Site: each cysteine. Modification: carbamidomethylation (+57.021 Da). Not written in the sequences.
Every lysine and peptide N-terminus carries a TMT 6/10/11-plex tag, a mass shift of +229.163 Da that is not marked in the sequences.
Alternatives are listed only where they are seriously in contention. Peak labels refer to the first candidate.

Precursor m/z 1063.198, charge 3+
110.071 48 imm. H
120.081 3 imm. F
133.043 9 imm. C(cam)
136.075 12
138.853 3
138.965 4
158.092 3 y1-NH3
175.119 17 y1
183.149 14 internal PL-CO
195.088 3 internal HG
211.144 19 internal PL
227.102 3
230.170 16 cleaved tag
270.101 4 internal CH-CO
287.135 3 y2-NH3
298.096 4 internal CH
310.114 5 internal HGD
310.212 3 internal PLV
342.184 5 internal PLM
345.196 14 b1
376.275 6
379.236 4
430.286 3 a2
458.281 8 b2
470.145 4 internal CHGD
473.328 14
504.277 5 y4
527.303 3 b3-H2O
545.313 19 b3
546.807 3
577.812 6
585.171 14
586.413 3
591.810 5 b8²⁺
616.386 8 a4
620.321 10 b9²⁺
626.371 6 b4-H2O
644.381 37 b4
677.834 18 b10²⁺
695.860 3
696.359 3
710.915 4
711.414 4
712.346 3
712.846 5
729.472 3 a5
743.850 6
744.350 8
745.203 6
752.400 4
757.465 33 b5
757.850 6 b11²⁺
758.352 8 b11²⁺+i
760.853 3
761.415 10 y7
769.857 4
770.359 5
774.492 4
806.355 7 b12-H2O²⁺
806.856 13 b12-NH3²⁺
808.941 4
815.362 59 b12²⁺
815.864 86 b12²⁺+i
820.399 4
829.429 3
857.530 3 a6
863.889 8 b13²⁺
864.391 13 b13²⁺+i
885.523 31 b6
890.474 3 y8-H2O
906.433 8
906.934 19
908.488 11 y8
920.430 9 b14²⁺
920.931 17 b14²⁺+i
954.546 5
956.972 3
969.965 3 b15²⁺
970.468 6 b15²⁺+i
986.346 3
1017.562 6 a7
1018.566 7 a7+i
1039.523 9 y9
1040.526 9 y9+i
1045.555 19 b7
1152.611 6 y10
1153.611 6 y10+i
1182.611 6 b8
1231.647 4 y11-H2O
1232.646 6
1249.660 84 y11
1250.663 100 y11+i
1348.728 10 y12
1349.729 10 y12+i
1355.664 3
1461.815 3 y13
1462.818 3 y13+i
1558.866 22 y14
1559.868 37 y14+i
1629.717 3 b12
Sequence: DISVLQCHGDCDPLVPLMFGSLTVER (confidence 0.99)
Formula: C135[13C]4H224N35[15N]O43S3
Share of listed intensity explained: 83%
Cleavages seen: 21 of 25
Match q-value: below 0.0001
Neutral mass: 3186.572 Da
Residues whose order the peaks leave open: G20-L22, T23-E25

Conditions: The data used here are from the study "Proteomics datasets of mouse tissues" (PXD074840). Organism(s): Mus musculus. Sample conditions: strain: C57BL/6N; sex: male and female mixed in TMT set. Digestion was done with trypsin. MS2 spectra: HCD, acquired on Orbitrap Exploris 240.